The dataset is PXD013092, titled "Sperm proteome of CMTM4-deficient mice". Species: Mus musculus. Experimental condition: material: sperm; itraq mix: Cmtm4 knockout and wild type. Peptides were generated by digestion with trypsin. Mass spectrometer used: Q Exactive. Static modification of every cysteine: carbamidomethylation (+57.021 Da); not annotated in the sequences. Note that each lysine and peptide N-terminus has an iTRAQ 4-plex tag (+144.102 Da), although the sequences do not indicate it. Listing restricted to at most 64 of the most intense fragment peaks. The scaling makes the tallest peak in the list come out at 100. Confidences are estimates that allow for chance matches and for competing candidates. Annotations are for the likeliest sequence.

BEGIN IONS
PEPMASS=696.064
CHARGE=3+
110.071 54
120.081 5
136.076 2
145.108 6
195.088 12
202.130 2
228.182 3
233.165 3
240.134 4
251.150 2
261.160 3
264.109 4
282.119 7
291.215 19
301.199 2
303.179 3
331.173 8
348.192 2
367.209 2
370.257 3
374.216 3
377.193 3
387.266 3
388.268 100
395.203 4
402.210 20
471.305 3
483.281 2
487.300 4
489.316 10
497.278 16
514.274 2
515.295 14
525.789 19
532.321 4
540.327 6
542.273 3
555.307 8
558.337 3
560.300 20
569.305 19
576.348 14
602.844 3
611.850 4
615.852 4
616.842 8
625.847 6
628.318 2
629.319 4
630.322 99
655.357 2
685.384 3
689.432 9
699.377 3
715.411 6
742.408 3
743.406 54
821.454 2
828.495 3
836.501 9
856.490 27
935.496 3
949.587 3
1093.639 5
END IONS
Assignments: 291.215 is y1; 388.268 is y2; 489.316 is y3; 576.348 is y4; 689.432 is y5; 836.501 is y6; 949.587 is y7; 1093.639 is y9; 615.852 is y10²⁺; 202.130 is b1; 331.173 is b2; 402.210 is b3; 515.295 is b4; 630.322 is b5; 743.406 is b6; 856.490 is b7; 497.278 is b8²⁺; 525.789 is b9²⁺; 569.305 is b10²⁺; 625.847 is b11²⁺; 699.377 is b12²⁺; 370.257 is y2-H2O; 471.305 is y3-H2O; 558.337 is y4-H2O; 560.300 is b10-H2O²⁺; 616.842 is b11-H2O²⁺; 303.179 is a2; 374.216 is a3; 487.300 is a4; 715.411 is a6; 828.495 is a7; 195.088 is internal HG; 233.165 is internal LF-CO; 251.150 is internal LH; 261.160 is internal LF; 264.109 is internal HGS-H2O; 282.119 is internal HGS; 348.192 is internal SLF; 395.203 is internal LHGS; 110.071 is imm H; 120.081 is imm F; 145.108 is tag ion
Putative peptide: GEALDLLHGSLFLSTPK
How sure: 0.99
Molecular formula: C90[13C]6H156N22[15N]2O27 | Monoisotopic mass: 2085.1714 Da | Cleavages seen: 16 of 16 | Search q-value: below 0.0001 | From protein: L-lactate dehydrogenase C chain (Ldhc, P00342) | Location: 60-76 | Species: Mus musculus